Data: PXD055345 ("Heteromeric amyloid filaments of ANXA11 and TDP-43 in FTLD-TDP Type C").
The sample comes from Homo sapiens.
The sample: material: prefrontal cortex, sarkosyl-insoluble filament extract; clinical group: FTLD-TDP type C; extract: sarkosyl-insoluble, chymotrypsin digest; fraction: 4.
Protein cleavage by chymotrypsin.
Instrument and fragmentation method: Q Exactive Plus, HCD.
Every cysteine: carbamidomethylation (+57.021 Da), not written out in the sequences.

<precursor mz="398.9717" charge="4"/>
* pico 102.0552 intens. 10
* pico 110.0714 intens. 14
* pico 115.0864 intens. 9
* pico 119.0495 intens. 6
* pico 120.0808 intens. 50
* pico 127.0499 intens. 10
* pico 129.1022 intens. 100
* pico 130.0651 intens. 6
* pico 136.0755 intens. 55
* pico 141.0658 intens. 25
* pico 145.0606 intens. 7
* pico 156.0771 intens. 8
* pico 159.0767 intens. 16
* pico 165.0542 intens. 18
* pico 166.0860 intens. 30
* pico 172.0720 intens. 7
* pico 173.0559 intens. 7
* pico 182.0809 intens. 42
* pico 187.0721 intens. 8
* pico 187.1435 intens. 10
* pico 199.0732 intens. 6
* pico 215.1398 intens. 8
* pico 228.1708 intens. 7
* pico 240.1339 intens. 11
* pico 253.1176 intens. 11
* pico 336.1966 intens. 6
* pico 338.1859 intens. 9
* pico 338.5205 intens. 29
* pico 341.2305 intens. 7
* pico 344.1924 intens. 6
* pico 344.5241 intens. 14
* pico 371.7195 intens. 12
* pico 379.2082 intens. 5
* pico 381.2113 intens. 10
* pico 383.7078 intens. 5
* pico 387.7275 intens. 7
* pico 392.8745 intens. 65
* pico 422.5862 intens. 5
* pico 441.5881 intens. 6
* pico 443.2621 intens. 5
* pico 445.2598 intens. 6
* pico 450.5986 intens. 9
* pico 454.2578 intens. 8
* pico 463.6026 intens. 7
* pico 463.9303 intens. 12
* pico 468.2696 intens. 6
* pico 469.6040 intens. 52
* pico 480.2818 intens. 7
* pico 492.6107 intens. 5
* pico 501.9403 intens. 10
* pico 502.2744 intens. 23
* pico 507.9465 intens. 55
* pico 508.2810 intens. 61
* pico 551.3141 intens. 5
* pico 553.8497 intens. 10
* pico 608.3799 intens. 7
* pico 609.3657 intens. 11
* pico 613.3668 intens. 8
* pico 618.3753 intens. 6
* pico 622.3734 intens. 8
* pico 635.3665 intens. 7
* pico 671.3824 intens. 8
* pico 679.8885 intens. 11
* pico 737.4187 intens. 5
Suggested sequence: ADGNEKKLEKVKAY
Probability correct: 99%
Other candidates: none
PTMs: none | Molecular formula: C70H117N19O23 | Calculated monoisotopic mass: 1591.8570 Da | Bond coverage: 11 of 13 | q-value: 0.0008 | Protein match: 14-3-3 protein eta (YWHAH, Q04917) | Position in protein: 72-85 | Organism: Homo sapiens
Peak labels:
182.08,y1
253.12,y2
381.21,y3
480.28,y4
608.38,y5
737.42,y6
553.85,y9 2+
618.38,y10 2+
450.60,y11 3+
469.60,y12 3+
507.95,y13 3+
187.07,b2
609.37,y10-H2O 2+
159.08,a2
102.06,imm(E)
136.08,imm(Y)
508.28,y13 3+ 13C